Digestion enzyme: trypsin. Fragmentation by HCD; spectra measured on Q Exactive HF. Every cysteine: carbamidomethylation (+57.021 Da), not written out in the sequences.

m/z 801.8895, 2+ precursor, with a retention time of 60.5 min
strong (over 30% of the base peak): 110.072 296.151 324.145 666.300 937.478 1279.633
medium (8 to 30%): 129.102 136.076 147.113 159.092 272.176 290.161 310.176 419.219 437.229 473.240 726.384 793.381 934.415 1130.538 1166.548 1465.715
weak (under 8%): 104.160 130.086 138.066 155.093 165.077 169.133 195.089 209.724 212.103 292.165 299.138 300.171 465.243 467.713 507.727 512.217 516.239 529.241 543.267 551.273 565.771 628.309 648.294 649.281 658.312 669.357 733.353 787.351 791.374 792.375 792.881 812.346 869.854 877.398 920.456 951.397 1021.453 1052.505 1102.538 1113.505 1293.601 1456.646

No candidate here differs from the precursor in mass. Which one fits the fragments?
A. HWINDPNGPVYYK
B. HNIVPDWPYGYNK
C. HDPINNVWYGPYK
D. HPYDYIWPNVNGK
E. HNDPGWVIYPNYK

A, peptide HWINDPNGPVYYK.

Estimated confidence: 99%
Labelled peaks:
mz,ion
324.145,b2
937.478,y8
296.151,a2
110.072,immonium H
666.300,b5
1279.633,y11
310.176,y2
136.076,immonium Y
1166.548,y10
473.240,y3
437.229,b3
419.219,b3-H2O
147.113,y1
272.176,int. WI-CO
1130.538,b10
1465.715,y12
159.092,immonium W
129.102,y1-H2O
934.415,b8
726.384,y6
793.381,parent-NH3++
1293.601,b11
1052.505,y9
669.357,y5
551.273,b4
792.881,parent-H2O++
300.171,int. WI
130.086,y1-NH3
529.241,int. WIND
877.398,b7
648.294,b5-H2O
467.713,b8++
920.456,y8-NH3
628.309,int. PNGPVY
465.243,int. PNGPV
733.353,y12++
516.239,b9++
507.727,b9-NH3++
292.165,y2-H2O
1102.538,a10
1113.505,b10-NH3
565.771,b10++
212.103,int. PN